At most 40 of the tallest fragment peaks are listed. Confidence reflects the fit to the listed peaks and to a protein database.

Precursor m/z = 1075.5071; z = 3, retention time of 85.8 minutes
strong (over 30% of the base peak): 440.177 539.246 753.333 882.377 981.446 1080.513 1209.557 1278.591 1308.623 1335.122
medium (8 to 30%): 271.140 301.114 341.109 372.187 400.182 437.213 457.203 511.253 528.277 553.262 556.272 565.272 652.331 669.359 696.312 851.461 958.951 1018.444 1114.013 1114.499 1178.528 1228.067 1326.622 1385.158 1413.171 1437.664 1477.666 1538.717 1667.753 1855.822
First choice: VGNEGVITVEENKGMETEVEVVEGMQFDR - 99%
Mods: none | Molecular formula: C135H218N36O51S2 | Monoisotopic mass: 3223.5013 Da | Precursor mass error: -0.6 ppm | Matched intensity: 92% | Backbone bonds with an ion: 21 of 28 | Protein match: Chaperonin GroEL (groEL1, A1B877) | Neutral mass: 3223.499 Da | Order taken from the database: V1-N3, E11-K13, G14-M15, F27-R29
What each peak is: 271.140 (b3) | 301.114 (internal GNE) | 372.187 (a4) | 400.182 (b4) | 437.213 (y3) | 440.177 (b5-17) | 457.203 (b5) | 528.277 (a6) | 539.246 (b6-17) | 556.272 (b6) | 565.272 (y4) | 652.331 (b7-17) | 669.359 (b7) | 696.312 (y5) | 753.333 (y6) | 851.461 (b9-18) | 882.377 (y7) | 958.951 (b18(2+)) | 981.446 (y8) | 1080.513 (y9) | 1114.013 (y19(2+)) | 1178.528 (y20(2+)) | 1209.557 (y10) | 1228.067 (y21(2+)) | 1278.591 (y22(2+)) | 1308.623 (y11) | 1326.622 (y23-17(2+)) | 1335.122 (y23(2+)) | 1413.171 (y25(2+)) | 1437.664 (y12) | 1538.717 (y13) | 1667.753 (y14) | 1855.822 (y16)

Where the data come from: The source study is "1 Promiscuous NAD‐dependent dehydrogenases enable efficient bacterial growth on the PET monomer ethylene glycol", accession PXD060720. Origin (species): Paracoccus denitrificans SD1. Sample conditions: material: cells. Protease for the digest: trypsin. Precursors were fragmented using HCD; instrument: Orbitrap Exploris 480.